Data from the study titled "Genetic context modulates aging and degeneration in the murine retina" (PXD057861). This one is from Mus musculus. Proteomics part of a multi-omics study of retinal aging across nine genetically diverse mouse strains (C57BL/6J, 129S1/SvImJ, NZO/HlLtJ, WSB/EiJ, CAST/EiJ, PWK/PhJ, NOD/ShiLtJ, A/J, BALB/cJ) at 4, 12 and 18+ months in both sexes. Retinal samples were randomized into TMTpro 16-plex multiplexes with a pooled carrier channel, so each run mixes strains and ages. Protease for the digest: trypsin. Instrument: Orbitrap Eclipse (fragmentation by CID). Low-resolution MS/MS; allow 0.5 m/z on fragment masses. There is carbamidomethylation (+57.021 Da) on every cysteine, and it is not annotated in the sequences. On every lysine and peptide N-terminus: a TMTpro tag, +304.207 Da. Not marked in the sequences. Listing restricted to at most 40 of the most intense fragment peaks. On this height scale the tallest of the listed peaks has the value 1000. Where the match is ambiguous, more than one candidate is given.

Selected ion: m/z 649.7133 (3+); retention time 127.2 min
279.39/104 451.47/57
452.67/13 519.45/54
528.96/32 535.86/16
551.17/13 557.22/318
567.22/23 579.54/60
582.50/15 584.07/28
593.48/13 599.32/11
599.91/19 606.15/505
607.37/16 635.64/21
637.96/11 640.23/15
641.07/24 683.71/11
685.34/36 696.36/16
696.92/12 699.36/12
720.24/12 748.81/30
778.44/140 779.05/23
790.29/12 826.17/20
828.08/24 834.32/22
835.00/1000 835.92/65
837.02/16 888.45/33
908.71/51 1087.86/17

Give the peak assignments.
279.39 -> y2 | 528.96 -> b4++ | 579.54 -> b5++ | 685.34 -> b7++ | 778.44 -> b8++ | 826.17 -> b9-H2O++ | 835.00 -> b9++ | 908.71 -> b10++

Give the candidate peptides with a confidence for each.
KVGYTPDWIFL (almost certain)

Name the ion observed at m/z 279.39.
m/z 279.39 is assigned as y2, that is, the last 2 residues (FL), charge 1+.